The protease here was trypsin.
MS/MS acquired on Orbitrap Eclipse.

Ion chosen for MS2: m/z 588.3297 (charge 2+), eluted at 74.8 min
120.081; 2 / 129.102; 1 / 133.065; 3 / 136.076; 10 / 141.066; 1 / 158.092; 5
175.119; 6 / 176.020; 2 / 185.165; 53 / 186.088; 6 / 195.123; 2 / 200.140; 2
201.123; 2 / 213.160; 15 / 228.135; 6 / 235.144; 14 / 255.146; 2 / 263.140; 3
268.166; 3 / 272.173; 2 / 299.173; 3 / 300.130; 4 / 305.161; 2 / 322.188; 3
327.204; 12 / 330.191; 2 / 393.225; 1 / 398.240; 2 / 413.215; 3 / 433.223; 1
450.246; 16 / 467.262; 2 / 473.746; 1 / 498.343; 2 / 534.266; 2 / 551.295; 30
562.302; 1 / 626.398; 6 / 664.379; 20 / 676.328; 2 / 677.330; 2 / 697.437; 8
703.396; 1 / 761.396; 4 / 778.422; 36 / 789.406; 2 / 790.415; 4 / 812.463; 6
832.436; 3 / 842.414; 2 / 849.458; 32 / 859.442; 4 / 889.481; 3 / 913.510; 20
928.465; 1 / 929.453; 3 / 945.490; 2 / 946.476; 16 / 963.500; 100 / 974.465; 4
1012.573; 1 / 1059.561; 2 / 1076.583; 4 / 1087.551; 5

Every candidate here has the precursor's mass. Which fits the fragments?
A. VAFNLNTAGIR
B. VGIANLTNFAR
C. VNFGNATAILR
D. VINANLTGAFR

(D)
b and y ions matched to peaks: 2 for A, 3 for B, 2 for C and 13 for D.

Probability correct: 99%
Peak labels: 120.081 is immonium F, 158.092 is y1-NH3, 175.119 is y1, 185.165 is a2, 186.088 is int. NA, 200.140 is int. IN-CO, 213.160 is b2, 228.135 is int. IN, 299.173 is int. INA, 300.130 is int. NAN, 305.161 is y2-NH3, 322.188 is y2, 327.204 is b3, 393.225 is y3, 398.240 is b4, 413.215 is int. INAN, 433.223 is y4-NH3, 450.246 is y4, 473.746 is y9-NH3^2+, 534.266 is y5-NH3, 551.295 is y5, 664.379 is y6, 761.396 is y7-NH3, 778.422 is y7, 832.436 is y8-NH3, 849.458 is y8, 945.490 is y9-H2O, 946.476 is y9-NH3, 963.500 is y9, 1059.561 is y10-NH3, 1076.583 is y10